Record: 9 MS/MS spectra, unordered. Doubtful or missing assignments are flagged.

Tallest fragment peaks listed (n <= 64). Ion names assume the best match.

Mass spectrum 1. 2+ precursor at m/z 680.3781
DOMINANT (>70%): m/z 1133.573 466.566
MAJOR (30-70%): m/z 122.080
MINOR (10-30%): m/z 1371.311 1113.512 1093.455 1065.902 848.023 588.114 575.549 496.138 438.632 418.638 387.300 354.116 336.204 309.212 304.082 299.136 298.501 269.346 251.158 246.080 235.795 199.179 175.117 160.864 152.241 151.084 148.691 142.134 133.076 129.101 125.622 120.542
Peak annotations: none made
Best hit: no peptide assigned
Precursor neutral mass: 1358.742 Da

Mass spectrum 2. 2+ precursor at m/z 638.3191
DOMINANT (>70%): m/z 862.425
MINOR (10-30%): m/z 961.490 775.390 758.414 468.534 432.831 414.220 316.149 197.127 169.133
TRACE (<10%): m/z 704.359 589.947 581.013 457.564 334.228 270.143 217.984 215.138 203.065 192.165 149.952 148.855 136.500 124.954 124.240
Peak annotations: none made
Best hit: no peptide assigned
Precursor neutral mass: 1274.624 Da

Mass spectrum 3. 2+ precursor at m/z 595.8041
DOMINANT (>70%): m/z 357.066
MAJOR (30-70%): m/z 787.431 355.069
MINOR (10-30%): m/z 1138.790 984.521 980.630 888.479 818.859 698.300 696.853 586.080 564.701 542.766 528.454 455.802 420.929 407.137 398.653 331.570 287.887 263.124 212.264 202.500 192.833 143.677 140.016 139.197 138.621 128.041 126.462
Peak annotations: 787.431 -> y7, 888.479 -> y8
Best hit: SSGATLNVEQGK [possible, 60%]
Precursor neutral mass: 1189.594 Da

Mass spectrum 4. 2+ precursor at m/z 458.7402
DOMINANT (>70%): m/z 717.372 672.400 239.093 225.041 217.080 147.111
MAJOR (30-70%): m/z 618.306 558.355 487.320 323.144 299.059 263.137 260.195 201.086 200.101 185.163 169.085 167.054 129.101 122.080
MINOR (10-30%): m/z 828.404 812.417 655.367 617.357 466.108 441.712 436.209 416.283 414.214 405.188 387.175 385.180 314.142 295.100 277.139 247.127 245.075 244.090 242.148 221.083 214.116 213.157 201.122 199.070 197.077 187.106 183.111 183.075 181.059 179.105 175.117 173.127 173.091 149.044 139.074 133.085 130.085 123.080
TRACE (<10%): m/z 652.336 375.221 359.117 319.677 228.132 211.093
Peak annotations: 129.101 -> y1-H2O, 130.085 -> y1-NH3, 147.111 -> y1, 200.101 -> int. AAG, 217.080 -> a2, 228.132 -> int. AGV, 245.075 -> b2, 260.195 -> y2, 314.142 -> int. NAAG, 359.117 -> b3, 416.283 -> y4, 487.320 -> y5, 558.355 -> y6, 655.367 -> y7-NH3, 672.400 -> y7
Best hit: DENAAGVIK [probable, 95%]
PTMs: none
Share of listed intensity explained: 31%
Cleavages seen: 6 of 8
Precursor neutral mass: 915.466 Da
Residues the ladder does not order: D1-E2, G6-V7

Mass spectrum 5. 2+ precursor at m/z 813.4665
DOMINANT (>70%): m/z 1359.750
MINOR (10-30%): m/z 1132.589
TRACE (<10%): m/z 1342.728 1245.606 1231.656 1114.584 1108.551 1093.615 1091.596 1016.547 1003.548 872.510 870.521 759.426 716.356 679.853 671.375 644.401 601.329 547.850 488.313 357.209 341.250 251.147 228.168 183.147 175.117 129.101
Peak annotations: none made
Best hit: unknown
Precursor neutral mass: 1624.918 Da

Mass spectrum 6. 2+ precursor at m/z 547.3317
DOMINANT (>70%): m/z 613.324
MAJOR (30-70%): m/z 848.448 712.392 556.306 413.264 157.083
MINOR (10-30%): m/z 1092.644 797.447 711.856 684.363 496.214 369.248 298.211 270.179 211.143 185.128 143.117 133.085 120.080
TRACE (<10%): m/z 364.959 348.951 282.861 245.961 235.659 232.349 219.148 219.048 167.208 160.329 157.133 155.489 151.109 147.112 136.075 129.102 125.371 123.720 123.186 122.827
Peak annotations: none made
Best hit: no peptide assigned
Precursor neutral mass: 1092.649 Da

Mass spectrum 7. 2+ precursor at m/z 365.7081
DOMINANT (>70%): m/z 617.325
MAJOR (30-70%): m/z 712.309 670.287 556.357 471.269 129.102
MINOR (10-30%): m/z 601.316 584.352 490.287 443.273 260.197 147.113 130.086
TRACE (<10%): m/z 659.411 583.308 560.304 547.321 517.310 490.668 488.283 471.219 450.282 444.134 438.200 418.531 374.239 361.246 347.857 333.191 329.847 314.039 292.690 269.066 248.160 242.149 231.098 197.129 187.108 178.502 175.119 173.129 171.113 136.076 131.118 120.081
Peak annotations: 129.102 -> y1-H2O, 130.086 -> y1-NH3, 147.113 -> y1, 171.113 -> b2, 242.149 -> b3, 260.197 -> y2, 374.239 -> y3, 471.219 -> b5, 560.304 -> y5, 617.325 -> y6
Best hit: LGADNLK [possible, 40%]; else IGADNLK [possible, 40%]; else LGDANIK [unlikely, 10%]
Precursor neutral mass: 729.402 Da

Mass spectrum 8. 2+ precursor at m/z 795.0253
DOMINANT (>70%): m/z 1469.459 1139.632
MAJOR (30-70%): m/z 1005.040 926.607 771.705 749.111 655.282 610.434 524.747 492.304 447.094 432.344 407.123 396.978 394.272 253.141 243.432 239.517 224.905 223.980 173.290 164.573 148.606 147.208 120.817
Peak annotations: none made
Best hit: not identified
Precursor neutral mass: 1588.036 Da

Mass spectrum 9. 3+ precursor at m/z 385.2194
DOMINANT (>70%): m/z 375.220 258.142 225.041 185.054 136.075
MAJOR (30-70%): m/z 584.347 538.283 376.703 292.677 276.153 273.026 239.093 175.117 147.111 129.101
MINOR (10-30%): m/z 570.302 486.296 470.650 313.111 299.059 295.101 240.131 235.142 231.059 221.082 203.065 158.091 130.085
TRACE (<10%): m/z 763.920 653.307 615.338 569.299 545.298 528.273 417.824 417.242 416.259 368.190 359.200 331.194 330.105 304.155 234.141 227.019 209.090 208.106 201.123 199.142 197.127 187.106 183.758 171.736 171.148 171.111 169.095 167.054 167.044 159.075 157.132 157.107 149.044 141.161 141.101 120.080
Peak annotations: none made
Best hit: no reliable match
Precursor neutral mass: 1152.636 Da

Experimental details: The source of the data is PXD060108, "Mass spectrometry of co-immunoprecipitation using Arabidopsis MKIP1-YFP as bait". The sample comes from Arabidopsis thaliana. Co-immunoprecipitation with anti-YFP beads coupled to shotgun proteomics was used to identify proteins bound to the plastid protein MKIP1 in Arabidopsis lines expressing MKIP1-YFP, with untransformed wild-type (Col-0) plants as controls. Three independent experiments with multiple replicate plants were analysed separately. Proteolysis was carried out with trypsin. The peptides were measured on Q Exactive. Charge deconvolution was applied to those fragments whose charge was readable.